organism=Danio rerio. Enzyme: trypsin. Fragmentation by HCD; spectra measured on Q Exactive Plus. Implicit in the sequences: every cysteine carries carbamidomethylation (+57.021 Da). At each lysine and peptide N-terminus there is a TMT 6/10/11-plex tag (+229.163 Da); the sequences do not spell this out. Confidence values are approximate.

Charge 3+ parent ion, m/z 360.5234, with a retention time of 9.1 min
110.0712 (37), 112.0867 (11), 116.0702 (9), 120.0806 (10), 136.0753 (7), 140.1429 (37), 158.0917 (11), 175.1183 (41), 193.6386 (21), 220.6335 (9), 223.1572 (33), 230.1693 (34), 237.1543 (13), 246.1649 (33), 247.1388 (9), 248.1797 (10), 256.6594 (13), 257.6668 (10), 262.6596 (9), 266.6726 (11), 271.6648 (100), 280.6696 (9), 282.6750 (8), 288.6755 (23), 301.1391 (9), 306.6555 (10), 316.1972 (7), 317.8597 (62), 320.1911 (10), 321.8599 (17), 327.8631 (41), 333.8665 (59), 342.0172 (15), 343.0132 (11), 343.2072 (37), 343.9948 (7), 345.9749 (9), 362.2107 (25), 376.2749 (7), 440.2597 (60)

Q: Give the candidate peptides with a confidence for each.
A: {"RSS(ph)PPAR": "95%"}

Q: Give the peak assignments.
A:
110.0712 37 unknown
112.0867 11 R-NH3 immonium
116.0702 9 unknown
120.0806 10 unknown
136.0753 7 unknown
140.1429 37 unknown
158.0917 11 y1-NH3
175.1183 41 y1
193.6386 21 b1²⁺
220.6335 9 y4²⁺
223.1572 33 unknown
230.1693 34 cleaved tag
237.1543 13 b2²⁺
246.1649 33 unknown
247.1388 9 unknown
248.1797 10 unknown
256.6594 13 unknown
257.6668 10 unknown
262.6596 9 unknown
266.6726 11 unknown
271.6648 100 b3-H3PO4²⁺
280.6696 9 unknown
282.6750 8 unknown
288.6755 23 unknown
301.1391 9 unknown
306.6555 10 unknown
316.1972 7 unknown
317.8597 62 unknown
320.1911 10 b4-H3PO4²⁺
321.8599 17 unknown
327.8631 41 precursor-H3PO4³⁺
333.8665 59 unknown
342.0172 15 unknown
343.0132 11 unknown
343.2072 37 y3
343.9948 7 unknown
345.9749 9 unknown
362.2107 25 unknown
376.2749 7 unknown
440.2597 60 y4

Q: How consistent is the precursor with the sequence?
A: We calculate m/z 360.5235, so the error is -0.3 ppm.

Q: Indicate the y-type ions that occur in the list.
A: y1, y3 and y4.

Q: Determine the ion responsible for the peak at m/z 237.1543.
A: The peak at m/z 237.1543 is assigned to b2²⁺, which represents the first 2 residues (RS), charge 2+.

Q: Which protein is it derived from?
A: Serine/arginine-rich splicing factor 3a isoform X1 (srsf3a, A0AC58JQI3), residues 117 to 123.